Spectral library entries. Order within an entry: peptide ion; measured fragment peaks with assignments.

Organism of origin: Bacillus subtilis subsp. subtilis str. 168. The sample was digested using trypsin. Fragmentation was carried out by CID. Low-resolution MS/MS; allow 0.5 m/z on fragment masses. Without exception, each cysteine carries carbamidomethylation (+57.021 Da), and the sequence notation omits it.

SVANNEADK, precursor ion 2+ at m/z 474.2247
159.1=1553 = a2;175.1=496;187.1=1778 = b2
239.2=237;257.3=366;258.2=480 = b3
274.3=276;276.1=254;300.5=417
333.2=365 = y3;351.7=238;355.3=345 = b4-NH3
358.4=342;361.2=238;364.1=329
365.4=256;372.4=280;374.3=376
381.2=529;391.0=274;394.2=239
397.6=271;399.5=268;401.5=319
410.0=411;412.2=424;413.2=235
415.4=286;417.4=399;419.9=842
421.0=1499;422.0=464;423.3=397
424.4=533;428.1=278;428.8=611
429.6=521;430.5=1501;432.4=299
434.6=290;438.1=776;439.1=2164
440.4=1095;441.6=321;443.1=770
444.4=619 = y4-H2O;451.8=5229;455.5=2058
456.4=6581;457.3=3105;464.7=2464
465.5=3930 = p-H2O 2+;466.4=392;576.4=330 = y5
598.3=299 = b6-NH3;690.5=1200 = y6;691.4=287 = y6 isotope
728.5=1000;743.4=560 = y7-H2O;744.7=241
747.5=267;761.5=9999 = y7;762.4=1844 = y7 isotope
801.5=247 = b8
Estimated confidence: 99%

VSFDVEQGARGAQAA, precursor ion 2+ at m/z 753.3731
271.1=355 = y3-H2O;289.1=636 = y3;328.2=445
413.3=326;417.3=453 = y5;449.3=416 = b4
542.5=391;548.2=735 = b5;573.4=2131 = y6
574.3=989 = y6 isotope;595.6=459;600.6=453
609.5=1484 = b12 2+;614.7=506;615.6=376
617.7=455;618.4=506;624.1=1250
635.1=399;644.5=552 = y7;645.5=485
650.6=991;651.7=508;659.5=2807 = b6-H2O
660.6=1299 = b6-H2O isotope;664.6=2467;665.6=560
667.1=648;673.5=8949 = b13 2+;674.5=786
677.5=799 = b6;686.1=528;687.0=502
695.0=1059 = y14-H2O 2+;700.2=2301;701.3=2746
702.4=727;709.1=9999 = b14 2+;710.1=644
718.2=411;735.7=1106;736.5=363
739.2=351;744.3=1487 = p-H2O 2+;745.1=1019
798.6=361;805.4=688 = b7;829.5=1368 = y9
830.5=493 = y9 isotope;860.6=475;915.6=460 = b9-H2O
933.5=929 = b9;934.5=466 = b9 isotope;958.5=1755 = y10
959.6=839 = y10 isotope;1057.6=626 = y11;1058.7=386 = y11 isotope
1069.0=782;1089.6=3427 = b10;1090.6=1217 = b10 isotope
1146.7=438 = b11;1172.8=375;1217.7=3210 = b12
1218.7=1454 = b12 isotope
Estimated confidence: 99%